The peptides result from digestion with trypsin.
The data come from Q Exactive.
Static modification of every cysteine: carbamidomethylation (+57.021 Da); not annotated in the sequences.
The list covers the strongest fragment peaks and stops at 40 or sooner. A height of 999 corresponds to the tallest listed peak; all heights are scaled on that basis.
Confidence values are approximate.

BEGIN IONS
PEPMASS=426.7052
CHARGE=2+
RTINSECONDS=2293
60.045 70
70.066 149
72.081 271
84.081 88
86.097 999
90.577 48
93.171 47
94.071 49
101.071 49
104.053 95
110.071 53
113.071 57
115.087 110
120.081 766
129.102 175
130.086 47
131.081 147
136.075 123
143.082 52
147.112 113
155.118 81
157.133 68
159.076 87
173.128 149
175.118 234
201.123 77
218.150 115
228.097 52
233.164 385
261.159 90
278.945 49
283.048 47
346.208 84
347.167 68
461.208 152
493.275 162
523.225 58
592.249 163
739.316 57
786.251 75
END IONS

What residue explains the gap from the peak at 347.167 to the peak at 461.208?
Spacing 114.041 -> asparagine (N), residue mass 114.043.

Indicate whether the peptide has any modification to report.
No modification to report.

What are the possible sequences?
{"LFMNGDR": "98%"}

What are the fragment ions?
86.097 (Imm-L/I) | 104.053 (Imm-M) | 120.081 (Imm-F) | 175.118 (y1) | 233.164 (a2) | 261.159 (b2) | 347.167 (y3) | 461.208 (y4) | 592.249 (y5) | 739.316 (y6)

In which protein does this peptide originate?
Protein disulfide-isomerase (LOC115582785, A0A671XCS0), residues 151 to 157 (not unique: other genes encoding it, 1).